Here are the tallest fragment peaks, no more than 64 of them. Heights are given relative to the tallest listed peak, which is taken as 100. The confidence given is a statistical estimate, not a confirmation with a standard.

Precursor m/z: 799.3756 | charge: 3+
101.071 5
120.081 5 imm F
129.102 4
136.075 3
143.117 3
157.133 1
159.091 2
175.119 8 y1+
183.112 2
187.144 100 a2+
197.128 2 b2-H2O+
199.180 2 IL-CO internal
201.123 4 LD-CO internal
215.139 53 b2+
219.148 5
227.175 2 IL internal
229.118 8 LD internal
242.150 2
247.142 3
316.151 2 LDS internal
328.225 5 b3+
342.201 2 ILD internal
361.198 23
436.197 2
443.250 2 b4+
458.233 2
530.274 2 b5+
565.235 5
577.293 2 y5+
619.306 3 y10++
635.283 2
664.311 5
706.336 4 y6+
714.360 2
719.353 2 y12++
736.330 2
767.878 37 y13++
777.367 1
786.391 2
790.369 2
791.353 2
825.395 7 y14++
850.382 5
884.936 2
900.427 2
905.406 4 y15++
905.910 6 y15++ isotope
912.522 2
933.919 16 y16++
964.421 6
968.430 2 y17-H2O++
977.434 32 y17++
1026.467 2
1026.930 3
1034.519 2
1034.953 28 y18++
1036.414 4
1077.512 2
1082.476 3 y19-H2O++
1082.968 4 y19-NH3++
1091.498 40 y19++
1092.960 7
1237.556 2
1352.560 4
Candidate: TILDSGC(+57.02)DPAELFRDEATTER
Match confidence: confident
Other possibilities: -
Mods: carbamidomethylation on C7
Precursor error: +3.7 ppm
Intensity explained: 76%
Cleavages seen: 12 of 20
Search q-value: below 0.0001
Observed mass: 2395.105 Da
Order not shown by the fragments: T1-I2, A10-E11, L12-D15, A17-E20
Likely interfering peptide: VFDC(+57.02)LNWVENM(+15.99)R [z=2] - 436.197 (y3+) | 635.283 (b5+) | 664.311 (y5+) | 850.382 (y6+) | 1077.512 (y8+)

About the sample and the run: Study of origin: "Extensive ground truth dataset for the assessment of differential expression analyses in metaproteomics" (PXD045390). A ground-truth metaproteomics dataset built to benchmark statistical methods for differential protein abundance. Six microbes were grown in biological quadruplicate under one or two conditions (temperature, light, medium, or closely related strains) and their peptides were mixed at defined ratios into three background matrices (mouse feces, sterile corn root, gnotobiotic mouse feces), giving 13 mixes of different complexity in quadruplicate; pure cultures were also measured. Proteins were subjected to digestion with trypsin. Acquisition: HCD on Orbitrap Exploris 480.